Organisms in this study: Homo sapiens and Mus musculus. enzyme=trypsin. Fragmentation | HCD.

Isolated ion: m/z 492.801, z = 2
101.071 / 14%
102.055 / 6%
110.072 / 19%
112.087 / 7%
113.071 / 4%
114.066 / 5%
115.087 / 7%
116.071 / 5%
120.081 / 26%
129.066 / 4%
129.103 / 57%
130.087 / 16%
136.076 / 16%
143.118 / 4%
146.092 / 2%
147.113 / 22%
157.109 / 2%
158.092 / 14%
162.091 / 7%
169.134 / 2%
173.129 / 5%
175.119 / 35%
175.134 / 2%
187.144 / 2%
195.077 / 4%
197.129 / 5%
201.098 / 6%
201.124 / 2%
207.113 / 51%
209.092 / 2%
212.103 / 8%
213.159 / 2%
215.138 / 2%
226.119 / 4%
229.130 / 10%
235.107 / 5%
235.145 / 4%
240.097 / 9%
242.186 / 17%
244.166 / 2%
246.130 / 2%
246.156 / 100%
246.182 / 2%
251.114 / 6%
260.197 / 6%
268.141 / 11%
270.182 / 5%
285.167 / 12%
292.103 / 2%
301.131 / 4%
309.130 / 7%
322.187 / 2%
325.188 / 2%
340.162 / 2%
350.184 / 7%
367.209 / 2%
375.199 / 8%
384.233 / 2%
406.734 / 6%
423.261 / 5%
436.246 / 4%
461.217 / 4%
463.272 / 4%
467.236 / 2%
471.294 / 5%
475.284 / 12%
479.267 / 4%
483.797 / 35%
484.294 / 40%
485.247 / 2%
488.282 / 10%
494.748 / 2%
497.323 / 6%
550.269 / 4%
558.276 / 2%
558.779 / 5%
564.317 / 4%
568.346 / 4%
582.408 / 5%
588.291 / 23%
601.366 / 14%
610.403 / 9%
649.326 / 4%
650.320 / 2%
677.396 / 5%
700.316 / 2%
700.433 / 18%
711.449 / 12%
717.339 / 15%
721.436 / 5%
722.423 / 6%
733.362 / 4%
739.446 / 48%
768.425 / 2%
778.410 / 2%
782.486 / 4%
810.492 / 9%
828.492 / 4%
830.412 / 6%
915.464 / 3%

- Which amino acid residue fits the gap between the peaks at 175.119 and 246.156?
  Gap 71.037: alanine (A), residue mass 71.037.

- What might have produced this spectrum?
  QRVLLEAR (firm, 99%)

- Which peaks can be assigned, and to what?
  {"246.156": "y2", "739.446": "b6", "484.294": "precursor-H2O++ isotope", "483.797": "precursor-H2O++", "175.119": "y1", "700.433": "y6", "158.092": "y1-NH3", "601.366": "y5", "101.071": "a1", "711.449": "a6", "285.167": "b2", "268.141": "b2-NH3", "488.282": "y4", "229.130": "y2-NH3", "610.403": "b5", "375.199": "y3", "112.087": "immonium R-NH3", "497.323": "b4", "102.055": "immonium E", "722.423": "b6-NH3", "721.436": "b6-H2O", "582.408": "a5", "367.209": "b3-NH3", "213.159": "int. VL", "157.109": "y1-H2O", "384.233": "b3"}

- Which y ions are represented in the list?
  y1, y2, y3, y4, y5 and y6.

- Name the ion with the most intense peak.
  The ion at m/z 246.156 is y2, corresponding to the last 2 residues (AR), charge 1+.